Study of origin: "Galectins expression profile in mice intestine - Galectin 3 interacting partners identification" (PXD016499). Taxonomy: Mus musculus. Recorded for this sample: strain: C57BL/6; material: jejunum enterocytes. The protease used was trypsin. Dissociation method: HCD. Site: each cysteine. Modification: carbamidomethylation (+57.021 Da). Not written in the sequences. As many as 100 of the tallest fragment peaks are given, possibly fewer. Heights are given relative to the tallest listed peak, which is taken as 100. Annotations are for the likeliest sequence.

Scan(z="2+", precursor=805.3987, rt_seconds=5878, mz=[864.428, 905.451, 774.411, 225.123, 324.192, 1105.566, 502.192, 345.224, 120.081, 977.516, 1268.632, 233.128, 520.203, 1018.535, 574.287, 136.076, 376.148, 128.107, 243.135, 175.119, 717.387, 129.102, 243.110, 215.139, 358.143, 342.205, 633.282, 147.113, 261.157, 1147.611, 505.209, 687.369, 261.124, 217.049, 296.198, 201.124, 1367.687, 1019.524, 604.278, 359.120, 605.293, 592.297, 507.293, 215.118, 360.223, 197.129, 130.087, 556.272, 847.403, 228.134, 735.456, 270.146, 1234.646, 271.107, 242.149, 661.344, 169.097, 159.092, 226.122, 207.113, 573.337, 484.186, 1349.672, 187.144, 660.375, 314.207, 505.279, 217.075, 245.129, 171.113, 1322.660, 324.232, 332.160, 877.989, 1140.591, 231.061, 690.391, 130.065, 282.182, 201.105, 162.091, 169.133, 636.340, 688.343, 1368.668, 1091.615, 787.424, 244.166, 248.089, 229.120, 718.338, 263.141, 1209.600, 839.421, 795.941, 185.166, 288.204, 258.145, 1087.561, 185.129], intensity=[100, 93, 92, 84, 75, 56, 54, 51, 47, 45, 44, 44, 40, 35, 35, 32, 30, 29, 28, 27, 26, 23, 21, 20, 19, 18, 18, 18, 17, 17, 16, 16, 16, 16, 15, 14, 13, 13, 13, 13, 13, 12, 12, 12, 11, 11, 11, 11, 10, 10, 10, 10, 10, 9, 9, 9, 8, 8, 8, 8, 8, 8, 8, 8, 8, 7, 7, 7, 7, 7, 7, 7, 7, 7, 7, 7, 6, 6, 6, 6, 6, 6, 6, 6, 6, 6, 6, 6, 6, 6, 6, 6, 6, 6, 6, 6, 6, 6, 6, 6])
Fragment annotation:
147.11  y1 +K
261.16  y2 +N
360.22  y3 +V
507.29  y4 +F
636.34  y5 +E
864.43  y7 +PM
977.52  y8 +I
1147.61  y10 +GI
1234.65  y11 +S
1349.67  y12 +D
261.12  b2 +(ac)-AF
376.15  b3 +D
520.20  b5 +SG
633.28  b6 +I
129.10  y1-H2O
130.09  y1-NH3
847.40  y7-NH3
243.11  b2-H2O
358.14  b3-H2O
502.19  b5-H2O
233.13  a2
605.29  a6
258.15  internal SGI
505.21  internal PMEF
604.28  internal PMEFV
120.08  immonium F
Leading candidate: (ac)-AFDSGIIPMEFVNK
Confidence: 0.90
Modified residues: acetylation on the N-terminus | Elemental formula: C74H112N16O22S | Calculated mass: 1608.7858 Da | Error: -1.8 ppm | Cleavages seen: 11 of 13 | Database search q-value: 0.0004 | Protein: ATP-citrate synthase (Acly, Q91V92) | Taxon: Mus musculus | Observed mass: 1608.783 Da